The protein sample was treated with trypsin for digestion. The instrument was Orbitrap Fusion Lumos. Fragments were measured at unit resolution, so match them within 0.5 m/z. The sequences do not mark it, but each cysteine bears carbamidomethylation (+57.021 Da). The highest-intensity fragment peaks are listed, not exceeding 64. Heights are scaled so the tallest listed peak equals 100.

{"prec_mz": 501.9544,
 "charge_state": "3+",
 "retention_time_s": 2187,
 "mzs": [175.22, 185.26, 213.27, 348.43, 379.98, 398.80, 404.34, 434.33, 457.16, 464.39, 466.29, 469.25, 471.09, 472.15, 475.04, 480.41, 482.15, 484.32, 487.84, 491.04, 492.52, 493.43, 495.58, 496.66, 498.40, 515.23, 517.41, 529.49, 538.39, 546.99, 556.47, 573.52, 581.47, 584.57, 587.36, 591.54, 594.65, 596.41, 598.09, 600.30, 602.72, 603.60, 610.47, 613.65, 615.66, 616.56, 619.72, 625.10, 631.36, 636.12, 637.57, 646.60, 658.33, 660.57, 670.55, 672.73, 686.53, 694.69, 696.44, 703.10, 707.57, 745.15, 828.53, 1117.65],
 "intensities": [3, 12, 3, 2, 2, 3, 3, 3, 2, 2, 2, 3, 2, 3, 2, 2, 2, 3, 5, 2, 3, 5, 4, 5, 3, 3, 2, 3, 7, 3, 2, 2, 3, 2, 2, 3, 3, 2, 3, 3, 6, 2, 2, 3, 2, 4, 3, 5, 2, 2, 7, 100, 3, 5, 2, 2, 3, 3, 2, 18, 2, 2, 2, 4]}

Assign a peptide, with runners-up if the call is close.
VISETSESRVLKR
Assignment confidence: 0.99

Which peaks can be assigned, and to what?
646.60: y11^2, 703.10: y12^2, 185.26: a2, 538.39: y9^2, 487.84: y8^2, 213.27: b2, 175.22: y1, 379.98: y6^2

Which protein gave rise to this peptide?
Keratin, type I cytoskeletal 18 (KRT18, A0A6J0SL64), residues 425 to 437.